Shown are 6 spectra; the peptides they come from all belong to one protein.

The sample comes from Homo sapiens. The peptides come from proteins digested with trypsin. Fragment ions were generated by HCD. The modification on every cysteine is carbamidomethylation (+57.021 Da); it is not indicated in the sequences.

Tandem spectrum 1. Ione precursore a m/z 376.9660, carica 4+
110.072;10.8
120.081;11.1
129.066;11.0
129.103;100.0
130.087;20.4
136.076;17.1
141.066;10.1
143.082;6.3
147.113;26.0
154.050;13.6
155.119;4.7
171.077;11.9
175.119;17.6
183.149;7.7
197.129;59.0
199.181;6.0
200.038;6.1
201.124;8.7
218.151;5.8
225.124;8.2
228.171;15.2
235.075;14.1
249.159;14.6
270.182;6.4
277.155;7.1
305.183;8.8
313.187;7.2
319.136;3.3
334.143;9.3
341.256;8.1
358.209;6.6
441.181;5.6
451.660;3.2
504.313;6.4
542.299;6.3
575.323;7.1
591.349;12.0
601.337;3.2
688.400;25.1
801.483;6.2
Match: ELSM[Oxidation]VKIPSKASAK (prob. 99%)
Explained peaks:
  129.103 y1-H2O+
  130.087 y1-NH3+
  147.113 y1+
  201.124 y2-NH3+
  218.151 y2+
  225.124 b2-H2O+
  305.183 y3+
  313.187 int PSK
  334.143 int SM[Oxidation]V
  341.256 int VKI
  358.209 y4-H2O+
  504.313 y5+
  542.299 int PSKASA
  591.349 y6+
  688.400 y7+
  801.483 y8+

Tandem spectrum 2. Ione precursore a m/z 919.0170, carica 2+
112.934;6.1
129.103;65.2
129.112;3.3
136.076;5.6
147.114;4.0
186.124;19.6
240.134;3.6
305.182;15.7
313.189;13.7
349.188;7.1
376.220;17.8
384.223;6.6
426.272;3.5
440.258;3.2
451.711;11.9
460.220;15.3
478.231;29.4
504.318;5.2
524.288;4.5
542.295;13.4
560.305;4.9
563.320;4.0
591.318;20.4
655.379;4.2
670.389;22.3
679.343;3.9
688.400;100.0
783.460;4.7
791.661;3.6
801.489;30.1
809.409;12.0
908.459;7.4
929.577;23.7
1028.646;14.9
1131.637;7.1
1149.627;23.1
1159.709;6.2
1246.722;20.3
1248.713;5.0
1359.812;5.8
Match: YGKELSMVKIPSKASAK (prob. 99%)
Explained peaks:
  129.103 y1-H2O+
  136.076 immonium Y
  147.114 y1+
  186.124 int GK
  305.182 y3+
  313.189 int PSK
  349.188 b3+
  376.220 y4+
  384.223 int PSKA
  426.272 int KIPS
  460.220 b4-H2O+
  478.231 b4+
  504.318 y5+
  542.295 int PSKASA
  563.320 a5+
  591.318 b5+
  670.389 y7-H2O+
  688.400 y7+
  783.460 y8-H2O+
  801.489 y8+
  908.459 b8+
  929.577 y9+
  1028.646 y10+
  1131.637 b10-H2O+
  1149.627 b10+
  1159.709 y11+
  1246.722 y12+
  1359.812 y13+

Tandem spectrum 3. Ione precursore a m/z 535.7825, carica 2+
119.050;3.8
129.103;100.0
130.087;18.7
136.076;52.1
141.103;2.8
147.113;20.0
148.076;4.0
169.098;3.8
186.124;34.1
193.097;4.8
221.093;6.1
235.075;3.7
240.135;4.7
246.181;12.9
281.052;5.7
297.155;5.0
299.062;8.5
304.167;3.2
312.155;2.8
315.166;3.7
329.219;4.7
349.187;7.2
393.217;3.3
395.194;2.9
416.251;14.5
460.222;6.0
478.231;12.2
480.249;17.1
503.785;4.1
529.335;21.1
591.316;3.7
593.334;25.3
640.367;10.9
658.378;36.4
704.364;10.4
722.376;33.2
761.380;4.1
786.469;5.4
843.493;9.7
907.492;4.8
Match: YGKELSM[Oxidation]VK (prob. 99%)
Explained peaks:
  129.103 y1-H2O+
  130.087 y1-NH3+
  136.076 immonium Y
  147.113 y1+
  186.124 int GK
  193.097 a2+
  221.093 b2+
  235.075 int SM[Oxidation]
  246.181 y2+
  297.155 int GKE-H2O
  315.166 int GKE
  329.219 y3-CH4SO+
  349.187 b3+
  393.217 y3+
  416.251 y4-CH4SO+
  460.222 b4-H2O+
  478.231 b4+
  480.249 y4+
  503.785 precursor-CH4SO++
  529.335 y5-CH4SO+
  591.316 b5+
  593.334 y5+
  658.378 y6-CH4SO+
  704.364 y6-H2O+
  722.376 y6+
  761.380 b7-CH4SO+
  786.469 y7-CH4SO+
  843.493 y8-CH4SO+
  907.492 y8+

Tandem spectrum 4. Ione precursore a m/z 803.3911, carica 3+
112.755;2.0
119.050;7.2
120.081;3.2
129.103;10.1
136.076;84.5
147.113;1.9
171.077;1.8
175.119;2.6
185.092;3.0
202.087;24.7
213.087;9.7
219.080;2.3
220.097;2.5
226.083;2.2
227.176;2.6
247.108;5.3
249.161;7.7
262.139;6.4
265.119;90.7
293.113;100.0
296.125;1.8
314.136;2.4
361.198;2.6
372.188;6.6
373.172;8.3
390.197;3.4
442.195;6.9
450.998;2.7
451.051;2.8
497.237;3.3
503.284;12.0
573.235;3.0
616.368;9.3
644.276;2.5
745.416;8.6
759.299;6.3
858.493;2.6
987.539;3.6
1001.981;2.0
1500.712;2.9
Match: YEIPDTQMADEKQ[Deamidated]LEILQDK (prob. 95%)
Explained peaks:
  129.103 y1-H2O+
  136.076 immonium Y
  147.113 y1+
  185.092 int PD-CO
  213.087 int PD
  227.176 int IL
  262.139 y2+
  265.119 a2+
  293.113 b2+
  296.125 int PDT-H2O
  314.136 int PDT
  372.188 y3-H2O+
  373.172 y3-NH3+
  390.197 y3+
  442.195 int PDTQ
  503.284 y4+
  573.235 int PDTQM
  616.368 y5+
  644.276 int PDTQMA
  745.416 y6+
  858.493 y7+
  987.539 y8+
  1001.981 y17++

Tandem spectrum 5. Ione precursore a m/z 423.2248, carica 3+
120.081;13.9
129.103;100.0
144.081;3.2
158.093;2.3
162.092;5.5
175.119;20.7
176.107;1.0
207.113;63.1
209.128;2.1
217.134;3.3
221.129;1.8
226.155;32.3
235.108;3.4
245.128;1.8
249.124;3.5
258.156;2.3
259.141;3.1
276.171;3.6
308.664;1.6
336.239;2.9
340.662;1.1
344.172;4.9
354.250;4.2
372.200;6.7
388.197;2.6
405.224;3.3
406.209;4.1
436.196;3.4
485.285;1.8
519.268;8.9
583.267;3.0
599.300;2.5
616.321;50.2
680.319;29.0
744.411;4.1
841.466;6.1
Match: SFKPKPFNM[Oxidation]R (prob. 98%)
Explained peaks:
  120.081 immonium F
  158.093 y1-NH3+
  175.119 y1+
  207.113 a2+
  235.108 b2+
  258.156 y2-CH4SO+
  308.664 y5-CH4SO++
  340.662 y5++
  354.250 int KPK
  372.200 y3-CH4SO+
  436.196 y3+
  519.268 y4-CH4SO+
  583.267 y4+
  616.321 y5-CH4SO+
  680.319 y5+
  744.411 y6-CH4SO+
  841.466 y7-CH4SO+

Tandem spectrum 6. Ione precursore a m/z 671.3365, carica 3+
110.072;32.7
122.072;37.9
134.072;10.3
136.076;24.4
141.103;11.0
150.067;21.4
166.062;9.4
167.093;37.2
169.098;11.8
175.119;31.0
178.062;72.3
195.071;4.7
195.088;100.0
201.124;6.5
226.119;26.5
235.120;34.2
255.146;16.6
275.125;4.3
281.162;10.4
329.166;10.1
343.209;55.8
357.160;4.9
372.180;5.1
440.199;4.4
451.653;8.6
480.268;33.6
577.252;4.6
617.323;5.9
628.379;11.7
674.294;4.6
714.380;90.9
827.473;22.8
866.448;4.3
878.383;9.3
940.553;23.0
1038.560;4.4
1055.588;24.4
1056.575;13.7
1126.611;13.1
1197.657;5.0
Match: GHPAGMTYAAN[Deamidated]ILPHHPAR (prob. 99%)
Explained peaks:
  110.072 immonium H
  136.076 immonium Y
  141.103 int PA-CO
  167.093 a2+
  169.098 int PA
  175.119 y1+
  195.088 b2+
  226.119 int PAG
  235.120 int HP
  275.125 int HH
  343.209 y3+
  357.160 int PAGM
  372.180 int PHH
  480.268 y4+
  617.323 y5+
  714.380 y6+
  827.473 y7+
  940.553 y8+
  1038.560 y9-NH3+
  1055.588 y9+
  1126.611 y10+
  1197.657 y11+

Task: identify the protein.
Acid-sensing ion channel 1 (ASIC1, P78348).

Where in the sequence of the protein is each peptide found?
YEIPDTQMADEKQLEILQDK (122-141), SFKPKPFNMR (146-155), YGKELSMVK (372-380), YGKELSMVKIPSKASAK (372-388), ELSMVKIPSKASAK (375-388), GHPAGMTYAANILPHHPAR (502-520).

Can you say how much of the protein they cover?
66 of 528 residues, which is 12%.